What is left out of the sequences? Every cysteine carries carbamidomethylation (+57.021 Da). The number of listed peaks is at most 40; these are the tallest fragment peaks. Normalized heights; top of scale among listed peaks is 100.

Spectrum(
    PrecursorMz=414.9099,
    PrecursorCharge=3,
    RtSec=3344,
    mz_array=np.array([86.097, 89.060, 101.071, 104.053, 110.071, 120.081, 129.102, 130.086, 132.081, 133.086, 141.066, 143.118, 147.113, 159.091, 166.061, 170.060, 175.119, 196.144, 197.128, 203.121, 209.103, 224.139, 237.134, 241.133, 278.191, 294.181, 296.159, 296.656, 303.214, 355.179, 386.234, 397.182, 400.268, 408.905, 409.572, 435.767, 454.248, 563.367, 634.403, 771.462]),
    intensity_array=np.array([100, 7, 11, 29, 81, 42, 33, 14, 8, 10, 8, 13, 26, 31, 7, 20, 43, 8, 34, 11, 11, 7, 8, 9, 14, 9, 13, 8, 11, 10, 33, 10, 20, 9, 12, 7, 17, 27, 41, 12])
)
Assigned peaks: y1 +R (175.119); y2 +K (303.214); y4 +FI (563.367); y5 +A (634.403); y6 +H (771.462); y6(2+) (386.234); y7(2+) +V (435.767); b2-H2O (224.139); b3-H2O (355.179); b4-H2O (454.248); b5-H2O(2+) (296.159); a1 (101.071); p-H2O(3+) (408.905); internal-HA (209.103); internal-VH (237.134); immonium L/I (86.097); immonium M (104.053); immonium H (110.071); immonium F (120.081)
Sequences that fit: {"QLMVHAFIKR": "confident"}
Mods: none | Formula: C57H95N17O12S | Calculated monoisotopic mass: 1241.7067 Da | Precursor error: +1.0 ppm | Matched intensity: 62% | Cleavages seen: 6 of 9 | Protein match: Dual specificity mitogen-activated protein kinase kinase 1 (MAP2K1, Q02750)

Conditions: Sample organism: Homo sapiens. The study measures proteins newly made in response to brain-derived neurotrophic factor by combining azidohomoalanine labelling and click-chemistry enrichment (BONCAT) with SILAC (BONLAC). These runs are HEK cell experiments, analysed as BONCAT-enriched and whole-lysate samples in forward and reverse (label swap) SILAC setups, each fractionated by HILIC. Sample details: material: cultured cells; fraction: HILIC fraction 12. The peptides result from digestion with trypsin. Peptide fragmentation: HCD.